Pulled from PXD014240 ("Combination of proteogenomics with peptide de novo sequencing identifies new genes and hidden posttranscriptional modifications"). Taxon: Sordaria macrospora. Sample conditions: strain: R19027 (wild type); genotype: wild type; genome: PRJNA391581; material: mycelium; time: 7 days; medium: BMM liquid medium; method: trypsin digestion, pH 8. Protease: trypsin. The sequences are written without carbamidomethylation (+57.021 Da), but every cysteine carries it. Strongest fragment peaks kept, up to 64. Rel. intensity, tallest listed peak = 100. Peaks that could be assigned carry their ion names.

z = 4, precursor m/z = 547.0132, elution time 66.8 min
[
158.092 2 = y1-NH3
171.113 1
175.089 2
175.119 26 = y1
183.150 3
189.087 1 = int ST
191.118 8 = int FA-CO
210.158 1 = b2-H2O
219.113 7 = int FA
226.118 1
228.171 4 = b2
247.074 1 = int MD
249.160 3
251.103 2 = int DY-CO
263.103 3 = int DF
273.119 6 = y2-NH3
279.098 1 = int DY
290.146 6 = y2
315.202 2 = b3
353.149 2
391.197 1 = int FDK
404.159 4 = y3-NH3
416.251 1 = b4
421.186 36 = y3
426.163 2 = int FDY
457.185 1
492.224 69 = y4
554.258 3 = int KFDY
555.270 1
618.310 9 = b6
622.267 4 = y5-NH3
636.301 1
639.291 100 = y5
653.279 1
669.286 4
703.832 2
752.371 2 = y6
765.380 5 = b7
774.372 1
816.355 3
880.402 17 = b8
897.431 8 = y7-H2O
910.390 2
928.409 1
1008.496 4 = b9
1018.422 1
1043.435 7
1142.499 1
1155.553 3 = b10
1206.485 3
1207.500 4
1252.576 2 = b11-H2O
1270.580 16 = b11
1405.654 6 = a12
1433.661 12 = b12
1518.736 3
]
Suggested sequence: KVSTSDFDKFDYIFAMDR
Reliability: 99%
Other contenders: nothing close
Mods: none; Molecular formula: C99H145N23O31S; Matched intensity: 88%; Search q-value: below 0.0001; Observed mass: 2184.024 Da